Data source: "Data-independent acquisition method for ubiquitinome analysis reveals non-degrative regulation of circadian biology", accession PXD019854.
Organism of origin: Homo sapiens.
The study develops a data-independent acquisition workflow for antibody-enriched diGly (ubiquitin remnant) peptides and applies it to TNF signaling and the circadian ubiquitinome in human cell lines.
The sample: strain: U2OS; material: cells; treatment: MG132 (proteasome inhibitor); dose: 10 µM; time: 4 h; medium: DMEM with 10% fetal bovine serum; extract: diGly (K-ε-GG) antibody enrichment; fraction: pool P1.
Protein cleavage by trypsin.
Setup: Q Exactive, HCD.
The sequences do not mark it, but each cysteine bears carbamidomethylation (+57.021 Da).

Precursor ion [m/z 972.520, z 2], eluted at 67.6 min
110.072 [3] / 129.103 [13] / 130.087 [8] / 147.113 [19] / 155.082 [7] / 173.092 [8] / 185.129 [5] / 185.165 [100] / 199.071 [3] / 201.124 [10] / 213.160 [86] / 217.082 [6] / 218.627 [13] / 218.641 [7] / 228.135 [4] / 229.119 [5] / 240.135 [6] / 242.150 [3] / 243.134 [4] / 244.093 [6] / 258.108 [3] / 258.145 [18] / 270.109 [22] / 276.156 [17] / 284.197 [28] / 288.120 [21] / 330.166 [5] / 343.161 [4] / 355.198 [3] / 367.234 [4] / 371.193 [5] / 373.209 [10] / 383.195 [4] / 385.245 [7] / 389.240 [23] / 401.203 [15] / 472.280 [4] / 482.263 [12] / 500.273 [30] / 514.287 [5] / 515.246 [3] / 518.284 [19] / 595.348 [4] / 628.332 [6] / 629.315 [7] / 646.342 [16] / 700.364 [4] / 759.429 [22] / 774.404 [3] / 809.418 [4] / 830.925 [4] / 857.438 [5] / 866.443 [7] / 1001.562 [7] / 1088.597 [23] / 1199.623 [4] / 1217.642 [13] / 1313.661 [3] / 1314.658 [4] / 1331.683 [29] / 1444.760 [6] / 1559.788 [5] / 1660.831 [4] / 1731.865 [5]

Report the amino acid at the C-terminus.
K, that is, lysine.

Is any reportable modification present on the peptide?
Yes, list a diglycine remnant of ubiquitin on K10.

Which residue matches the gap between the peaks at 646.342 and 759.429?
The gap equals 113.087 and corresponds to leucine or isoleucine (L/I), which has a residue mass of 113.084.

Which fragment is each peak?
147.113 -> y1, 276.156 -> y2, 389.240 -> y3, 518.284 -> y4, 646.342 -> y5, 759.429 -> y6, 1001.562 -> y7, 1088.597 -> y8, 1217.642 -> y9, 1331.683 -> y10, 1444.760 -> y11, 1559.788 -> y12, 1660.831 -> y13, 830.925 -> y13^2, 1731.865 -> y14, 866.443 -> y14^2, 213.160 -> b2, 284.197 -> b3, 385.245 -> b4, 500.273 -> b5, 129.103 -> y1-H2O, 130.087 -> y1-NH3, 258.145 -> y2-H2O, 628.332 -> y5-H2O, 629.315 -> y5-NH3, 1199.623 -> y9-H2O, 1313.661 -> y10-H2O, 1314.658 -> y10-NH3, 857.438 -> y14-H2O^2, 367.234 -> b4-H2O, 482.263 -> b5-H2O, 595.348 -> b6-H2O, 185.165 -> a2, 472.280 -> a5, 155.082 -> internal-AT-H2O, 173.092 -> internal-AT, 185.129 -> internal-IA, 199.071 -> internal-TD-H2O, 201.124 -> internal-DI-CO, 217.082 -> internal-TD, 228.135 -> internal-IN, 229.119 -> internal-DI, 242.150 -> internal-LQ, 243.134 -> internal-EL, 244.093 -> internal-NE, 258.108 -> internal-QE, 270.109 -> internal-ATD-H2O, 288.120 -> internal-ATD, 330.166 -> internal-TDI, 343.161 -> internal-DIN, 371.193 -> internal-LQE, 401.203 -> internal-IATD

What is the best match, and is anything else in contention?
VIATDINESK[GG]LQELEK (99%)

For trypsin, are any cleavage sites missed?
None were missed.

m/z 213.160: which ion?
The peak at m/z 213.160 is b2: the first 2 residues (VI), charge 1+.